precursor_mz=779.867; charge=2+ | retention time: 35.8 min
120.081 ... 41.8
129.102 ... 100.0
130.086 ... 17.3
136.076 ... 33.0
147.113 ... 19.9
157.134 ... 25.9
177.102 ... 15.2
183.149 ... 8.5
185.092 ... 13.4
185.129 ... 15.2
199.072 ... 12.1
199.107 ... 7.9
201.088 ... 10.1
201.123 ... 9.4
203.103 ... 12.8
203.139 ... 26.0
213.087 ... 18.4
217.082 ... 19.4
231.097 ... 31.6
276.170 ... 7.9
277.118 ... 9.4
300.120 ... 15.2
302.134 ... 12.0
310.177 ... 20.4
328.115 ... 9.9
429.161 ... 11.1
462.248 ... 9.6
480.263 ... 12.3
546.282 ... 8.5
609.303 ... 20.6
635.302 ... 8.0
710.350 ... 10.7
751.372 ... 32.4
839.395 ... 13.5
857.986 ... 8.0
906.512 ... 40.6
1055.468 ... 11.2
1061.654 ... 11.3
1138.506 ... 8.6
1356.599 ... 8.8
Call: GFKFETETDTEAIA
Conf.: 90%
Modified residues: none; Chemical formula: C69H103N15O26; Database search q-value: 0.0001; Observed mass: 1557.719 Da; Peptide ends: one end was not made by the enzyme; Order taken from the database: G1-F4, T8-D9, T10-A12, I13-A14
Assigned peaks: imm F (120.081), a2 (177.102), y2-H2O (185.129), y2 (203.139), TEA internal (302.134), b4-H2O (462.248), b4 (480.263), b5 (609.303), b6 (710.350), b7 (839.395), b9 (1055.468), b10-H2O (1138.506), b12 (1356.599)

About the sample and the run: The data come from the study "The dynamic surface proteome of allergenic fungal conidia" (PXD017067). Cleaved with trypsin. Spectra from Q Exactive.